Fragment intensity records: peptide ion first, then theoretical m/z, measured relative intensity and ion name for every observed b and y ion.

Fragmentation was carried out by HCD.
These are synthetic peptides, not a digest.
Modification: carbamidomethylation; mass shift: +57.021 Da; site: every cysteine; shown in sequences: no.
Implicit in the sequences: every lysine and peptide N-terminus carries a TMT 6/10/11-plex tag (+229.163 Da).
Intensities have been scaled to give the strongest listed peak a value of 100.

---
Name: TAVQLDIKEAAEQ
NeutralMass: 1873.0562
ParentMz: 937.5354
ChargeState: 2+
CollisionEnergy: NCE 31
peakList:
  147.076: 8  # y1
  331.218: 50  # b1
  402.255: 69  # b2
  501.323: 69  # b3
  629.382: 58  # b4
  664.421: 50  # b8++
  728.942: 72  # b9++
  742.466: 33  # b5
  764.461: 69  # b10++
  799.980: 69  # b11++
  857.493: 100  # b6
  864.501: 97  # b12++
  904.494: 28  # y6
  970.577: 17  # b7
  1017.578: 58  # y7
  1132.605: 19  # y8
  1245.689: 22  # y9
  1373.747: 25  # y10
  1472.816: 14  # y11
  1543.853: 11  # y12

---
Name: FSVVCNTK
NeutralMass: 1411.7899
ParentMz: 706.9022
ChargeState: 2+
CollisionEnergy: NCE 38
peakList:
  376.276: 56  # y1
  377.239: 61  # b1
  464.271: 100  # b2
  477.323: 34  # y2
  563.339: 85  # b3
  591.366: 30  # y3
  662.407: 54  # b4
  751.397: 61  # y4
  822.438: 16  # b5
  850.465: 36  # y5
  936.481: 13  # b6
  949.534: 13  # y6
  1036.566: 24  # y7

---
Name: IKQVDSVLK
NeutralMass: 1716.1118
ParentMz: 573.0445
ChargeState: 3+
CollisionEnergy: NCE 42
peakList:
  343.254: 32  # b1
  350.760: 27  # b2++
  376.276: 97  # y1
  414.789: 50  # b3++
  464.323: 15  # b4++
  489.360: 56  # y2
  521.837: 100  # b5++
  565.353: 55  # b6++
  588.428: 17  # y3
  614.887: 14  # b7++
  671.429: 13  # b8++
  675.460: 63  # y4
  687.940: 20  # y8++
  790.487: 23  # y5
  828.571: 5  # b3
  889.556: 14  # y6
  1017.614: 7  # y7
  1042.666: 10  # b5
  1129.698: 4  # b6

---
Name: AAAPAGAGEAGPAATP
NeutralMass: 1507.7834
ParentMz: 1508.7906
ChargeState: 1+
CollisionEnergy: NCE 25
peakList:
  301.207: 2  # b1
  372.244: 5  # b2
  443.282: 23  # b3
  456.245: 2  # y5
  513.267: 2  # y6
  540.334: 2  # b4
  584.304: 2  # y7
  611.371: 13  # b5
  668.393: 5  # b6
  739.430: 20  # b7
  770.368: 2  # y9
  796.451: 6  # b8
  898.427: 4  # y11
  925.494: 36  # b9
  996.531: 51  # b10
  1053.553: 38  # b11
  1066.516: 36  # y13
  1137.553: 8  # y14
  1150.605: 1  # b12
  1208.591: 5  # y15
  1221.642: 20  # b13
  1292.680: 44  # b14
  1393.727: 100  # b15

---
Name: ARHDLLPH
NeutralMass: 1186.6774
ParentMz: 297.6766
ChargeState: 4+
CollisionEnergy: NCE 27
peakList:
  156.077: 27  # y1
  198.794: 4  # b3+++
  229.158: 5  # b2++
  237.136: 13  # b4+++
  253.130: 18  # y2
  297.687: 7  # b3++
  355.201: 100  # b4++
  366.214: 2  # y3
  411.743: 9  # b5++
  457.308: 5  # b2
  468.285: 1  # b6++

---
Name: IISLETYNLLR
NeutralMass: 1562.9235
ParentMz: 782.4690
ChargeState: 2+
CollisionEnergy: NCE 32
peakList:
  175.119: 51  # y1
  288.203: 4  # y2
  343.254: 89  # b1
  401.287: 4  # y3
  456.338: 40  # b2
  543.370: 21  # b3
  656.454: 13  # b4
  678.393: 6  # y5
  779.441: 27  # y6
  785.497: 29  # b5
  886.545: 20  # b6
  908.484: 17  # y7
  1021.568: 14  # y8
  1049.608: 11  # b7
  1108.600: 60  # y9
  1163.651: 22  # b8
  1221.684: 100  # y10
  1276.735: 16  # b9

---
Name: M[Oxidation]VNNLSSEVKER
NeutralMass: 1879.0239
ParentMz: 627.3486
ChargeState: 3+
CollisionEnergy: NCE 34
peakList:
  175.119: 100  # y1
  304.162: 6  # y2
  331.213: 6  # y3++
  377.206: 16  # b1
  380.748: 60  # y4++
  445.269: 6  # y5++
  476.274: 10  # b2
  488.785: 18  # y6++
  532.301: 20  # y7++
  588.843: 10  # y8++
  590.317: 14  # b3
  645.864: 16  # y9++
  661.419: 8  # y3
  702.886: 30  # y10++
  704.360: 38  # b4
  752.420: 68  # y11++
  760.488: 8  # y4
  788.942: 6  # b10++
  817.444: 10  # b5
  853.463: 30  # b11++
  889.530: 8  # y5
  976.562: 16  # y6
  1063.594: 28  # y7

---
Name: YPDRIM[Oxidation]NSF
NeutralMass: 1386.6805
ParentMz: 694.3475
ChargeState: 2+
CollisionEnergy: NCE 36
peakList:
  166.086: 9  # y1
  253.118: 16  # y2
  367.161: 3  # y3
  381.211: 29  # b4++
  393.234: 100  # b1
  437.753: 5  # b5++
  490.286: 2  # b2
  511.271: 3  # b6++
  568.292: 4  # b7++
  605.313: 65  # b3
  611.808: 6  # b8++
  761.414: 5  # b4
  783.382: 9  # y6
  995.461: 20  # y8
  1021.534: 4  # b6